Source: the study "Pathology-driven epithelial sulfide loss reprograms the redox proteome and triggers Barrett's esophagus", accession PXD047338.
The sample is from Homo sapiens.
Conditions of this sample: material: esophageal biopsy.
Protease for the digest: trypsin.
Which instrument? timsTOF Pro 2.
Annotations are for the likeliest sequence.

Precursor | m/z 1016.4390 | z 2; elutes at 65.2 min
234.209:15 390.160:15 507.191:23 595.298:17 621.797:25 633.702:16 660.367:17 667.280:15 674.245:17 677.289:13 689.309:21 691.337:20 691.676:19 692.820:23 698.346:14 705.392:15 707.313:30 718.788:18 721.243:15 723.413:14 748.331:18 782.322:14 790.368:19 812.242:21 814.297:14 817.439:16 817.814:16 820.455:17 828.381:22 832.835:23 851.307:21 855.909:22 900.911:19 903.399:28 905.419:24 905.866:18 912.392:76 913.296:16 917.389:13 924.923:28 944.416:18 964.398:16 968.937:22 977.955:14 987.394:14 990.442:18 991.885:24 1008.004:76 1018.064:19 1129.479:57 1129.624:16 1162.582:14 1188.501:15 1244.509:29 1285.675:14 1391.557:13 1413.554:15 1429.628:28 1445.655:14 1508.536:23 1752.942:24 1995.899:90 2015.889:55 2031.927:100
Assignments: 903.399 b8; 1129.479 y10; 1244.509 y11; 1391.557 y12
Plausible peptides:
#1 ELADVLM[+15.9949]DPPM[+15.9949]DDQPGEK (confidence 60%)
Neutral mass: 2030.863 Da